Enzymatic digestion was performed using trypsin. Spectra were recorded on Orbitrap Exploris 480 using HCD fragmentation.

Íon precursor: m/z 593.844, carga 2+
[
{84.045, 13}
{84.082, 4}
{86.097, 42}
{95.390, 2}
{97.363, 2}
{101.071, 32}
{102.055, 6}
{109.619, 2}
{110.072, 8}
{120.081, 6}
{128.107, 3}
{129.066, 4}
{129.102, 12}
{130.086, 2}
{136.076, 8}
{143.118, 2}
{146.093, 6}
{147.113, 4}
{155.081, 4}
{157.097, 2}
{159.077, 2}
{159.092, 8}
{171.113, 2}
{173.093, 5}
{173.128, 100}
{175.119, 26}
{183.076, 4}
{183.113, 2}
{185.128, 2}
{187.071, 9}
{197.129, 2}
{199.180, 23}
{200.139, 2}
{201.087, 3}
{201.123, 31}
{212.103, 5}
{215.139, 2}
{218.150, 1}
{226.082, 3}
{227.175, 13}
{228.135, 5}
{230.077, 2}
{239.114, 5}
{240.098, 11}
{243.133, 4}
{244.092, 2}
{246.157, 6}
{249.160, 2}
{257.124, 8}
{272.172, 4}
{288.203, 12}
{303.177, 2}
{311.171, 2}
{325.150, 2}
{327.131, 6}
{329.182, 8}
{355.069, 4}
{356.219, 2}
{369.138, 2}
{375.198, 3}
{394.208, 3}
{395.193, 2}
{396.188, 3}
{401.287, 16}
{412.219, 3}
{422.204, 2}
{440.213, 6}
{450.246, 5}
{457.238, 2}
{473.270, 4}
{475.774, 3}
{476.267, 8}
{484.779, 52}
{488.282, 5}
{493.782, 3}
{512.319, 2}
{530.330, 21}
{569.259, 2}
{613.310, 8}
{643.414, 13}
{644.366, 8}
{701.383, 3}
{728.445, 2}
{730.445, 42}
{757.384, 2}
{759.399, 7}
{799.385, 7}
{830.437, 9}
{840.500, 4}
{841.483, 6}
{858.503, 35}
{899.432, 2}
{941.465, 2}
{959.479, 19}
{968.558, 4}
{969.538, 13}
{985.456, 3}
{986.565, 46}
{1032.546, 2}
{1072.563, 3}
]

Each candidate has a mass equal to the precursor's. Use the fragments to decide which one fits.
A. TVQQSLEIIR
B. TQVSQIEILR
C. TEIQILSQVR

The answer is A.

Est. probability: 0.99
Peaks accounted for:
175.119: y1
288.203: y2
401.287: y3
530.330: y4
643.414: y5
730.445: y6
858.503: y7
986.565: y8
493.782: y8 2+
201.123: b2
329.182: b3
457.238: b4
512.319: y4-H2O
840.500: y7-H2O
841.483: y7-NH3
968.558: y8-H2O
969.538: y8-NH3
484.779: y8-H2O 2+
183.113: b2-H2O
311.171: b3-H2O
440.213: b4-NH3
173.128: a2
199.180: int(II-CO)
200.139: int(VQ-CO)
215.139: int(LE-CO)
227.175: int(II)
228.135: int(VQ)
243.133: int(LE)
257.124: int(QQ)
356.219: int(LEI)
84.045: immonium E-H2O
86.097: immonium L/I
101.071: immonium Q
102.055: immonium E